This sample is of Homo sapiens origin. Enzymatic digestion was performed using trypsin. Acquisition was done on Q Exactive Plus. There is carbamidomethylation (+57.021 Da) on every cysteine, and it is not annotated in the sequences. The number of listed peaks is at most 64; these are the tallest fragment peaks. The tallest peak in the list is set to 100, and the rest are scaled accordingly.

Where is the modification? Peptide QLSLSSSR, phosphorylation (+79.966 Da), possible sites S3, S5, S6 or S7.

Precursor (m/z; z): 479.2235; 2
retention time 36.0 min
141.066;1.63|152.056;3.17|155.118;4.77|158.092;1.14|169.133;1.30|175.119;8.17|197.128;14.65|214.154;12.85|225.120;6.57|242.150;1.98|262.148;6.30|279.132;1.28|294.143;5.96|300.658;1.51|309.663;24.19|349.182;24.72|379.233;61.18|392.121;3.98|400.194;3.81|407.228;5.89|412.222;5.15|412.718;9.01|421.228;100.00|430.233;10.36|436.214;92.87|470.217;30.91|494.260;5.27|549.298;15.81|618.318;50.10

The position is S3, as in QLS[Phospho]LSSSR. Compatible with y_4+ at 436.214 and y_5+ at 549.298: S3. Not compatible: S5. y_3+ at 349.182, y_4+ at 436.214 and y_5+ at 549.298 can be matched with the modification on S3, but not with it on S6. With the modification on S3 there is a fit to y_3+ at 349.182, y_4+ at 436.214 and y_5+ at 549.298; with it on S7 there is not.

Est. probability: 0.99
Matched peaks: y_4+ = 436.214, y_6-H3PO4+ = 618.318, p-H2O++ = 470.217, y_3+ = 349.182, y_6-H3PO4++ = 309.663, y_5+ = 549.298, a_2+ = 214.154, p-H3PO4++ = 430.233, y_1+ = 175.119, b_2-NH3+ = 225.120, y_2+ = 262.148, b_3-NH3+ = 392.121, b_2+ = 242.150, y_1-NH3+ = 158.092